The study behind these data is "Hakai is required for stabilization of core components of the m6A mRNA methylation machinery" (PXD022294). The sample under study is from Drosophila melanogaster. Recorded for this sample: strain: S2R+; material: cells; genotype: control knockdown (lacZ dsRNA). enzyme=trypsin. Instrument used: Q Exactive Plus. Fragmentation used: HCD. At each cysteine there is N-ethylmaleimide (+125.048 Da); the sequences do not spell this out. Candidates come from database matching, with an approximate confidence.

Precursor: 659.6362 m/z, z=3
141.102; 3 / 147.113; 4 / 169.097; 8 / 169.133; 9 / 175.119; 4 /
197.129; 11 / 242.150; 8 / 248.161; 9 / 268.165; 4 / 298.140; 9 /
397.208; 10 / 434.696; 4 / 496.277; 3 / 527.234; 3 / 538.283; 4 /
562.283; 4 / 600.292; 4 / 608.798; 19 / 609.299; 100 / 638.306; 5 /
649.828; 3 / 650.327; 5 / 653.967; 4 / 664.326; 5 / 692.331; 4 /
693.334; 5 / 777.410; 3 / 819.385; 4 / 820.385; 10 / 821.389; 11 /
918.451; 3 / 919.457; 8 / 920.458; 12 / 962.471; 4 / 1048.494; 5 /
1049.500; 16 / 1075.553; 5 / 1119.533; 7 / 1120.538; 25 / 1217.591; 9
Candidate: (ac)-AAAHSHHNANM(ox)LSSDISR
Certainty: strong
Lower-ranked matches: nothing close
Molecular formula: C79H125N29O29S
Calculated mass: 1975.8919 Da
Precursor mass error: -2.6 ppm
Intensity explained: 8%
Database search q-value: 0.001
Organism: Drosophila melanogaster
Labelled peaks: y1 (175.12); b8 2+ (434.70); b10 2+ (527.23); prec-CH4SO 3+ (638.31); prec-NH3 3+ (653.97); y6 (664.33); y7 (777.41)